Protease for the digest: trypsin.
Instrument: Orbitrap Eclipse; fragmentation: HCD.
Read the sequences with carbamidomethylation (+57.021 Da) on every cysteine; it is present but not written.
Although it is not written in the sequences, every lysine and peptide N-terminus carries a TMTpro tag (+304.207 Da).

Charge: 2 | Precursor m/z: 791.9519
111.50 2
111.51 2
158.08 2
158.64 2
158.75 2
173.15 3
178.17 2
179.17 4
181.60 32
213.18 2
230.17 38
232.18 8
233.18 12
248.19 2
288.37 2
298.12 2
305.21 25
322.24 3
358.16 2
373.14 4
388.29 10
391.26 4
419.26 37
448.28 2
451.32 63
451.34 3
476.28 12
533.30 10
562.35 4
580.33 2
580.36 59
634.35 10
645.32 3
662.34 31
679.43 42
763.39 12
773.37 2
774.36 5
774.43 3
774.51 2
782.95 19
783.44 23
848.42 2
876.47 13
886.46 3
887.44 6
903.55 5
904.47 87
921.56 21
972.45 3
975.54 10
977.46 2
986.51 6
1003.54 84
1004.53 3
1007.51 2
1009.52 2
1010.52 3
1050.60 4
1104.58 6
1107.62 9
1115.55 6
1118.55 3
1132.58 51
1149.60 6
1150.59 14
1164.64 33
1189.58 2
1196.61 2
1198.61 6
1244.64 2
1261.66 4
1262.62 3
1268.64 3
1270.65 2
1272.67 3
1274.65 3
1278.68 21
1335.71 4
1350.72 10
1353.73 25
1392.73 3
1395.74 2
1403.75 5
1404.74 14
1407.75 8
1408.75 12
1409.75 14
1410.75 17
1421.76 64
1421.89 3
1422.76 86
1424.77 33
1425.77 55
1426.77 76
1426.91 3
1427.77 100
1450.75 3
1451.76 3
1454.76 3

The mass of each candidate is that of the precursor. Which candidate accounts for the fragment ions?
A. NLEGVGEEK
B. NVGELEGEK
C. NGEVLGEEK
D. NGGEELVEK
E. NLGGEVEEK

(D)
Matched b and y ions per candidate: 6 for A, 7 for B, 8 for C, 14 for D and 6 for E.

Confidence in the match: high, 99%
Peak assignments:
- tag ion, 305.21
- int(GGEE), 373.14
- a1, 391.26
- b1, 419.26
- a2, 448.28
- y1, 451.32
- b2, 476.28
- b3, 533.30
- y2-H2O, 562.35
- y2, 580.36
- a4, 634.35
- b4-NH3, 645.32
- b4, 662.34
- y3, 679.43
- b5-H2O, 773.37
- b5-NH3, 774.36
- y4-H2O, 774.51
- p-H2O(2+), 782.95
- p-NH3(2+), 783.44
- a6, 876.47
- b6-H2O, 886.46
- b6-NH3, 887.44
- y5-H2O, 903.55
- b6, 904.47
- y5, 921.56
- a7, 975.54
- b7-NH3, 986.51
- b7, 1003.54
- y6, 1050.60
- a8, 1104.58
- y7, 1107.62
- b8-NH3, 1115.55
- b8, 1132.58
- y8, 1164.64